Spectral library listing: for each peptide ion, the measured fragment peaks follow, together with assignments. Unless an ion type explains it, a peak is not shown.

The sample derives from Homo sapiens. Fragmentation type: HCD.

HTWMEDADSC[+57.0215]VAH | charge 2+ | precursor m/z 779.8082
110.072 95 imm(H)
133.044 6 imm(C(cam))
138.067 3 y1-H2O
156.077 100 y1
211.118 5 a2
227.114 40 y2
239.113 85 b2
288.133 7 TW internal
573.247 13 y5
759.307 8 y7
770.796 36 precursor-H2O²⁺
771.301 41 precursor-NH3²⁺
986.364 7 b8
1003.389 8 y9
1134.417 11 y10
1320.493 30 y11
1321.495 30 y11+i
Match confidence: 99%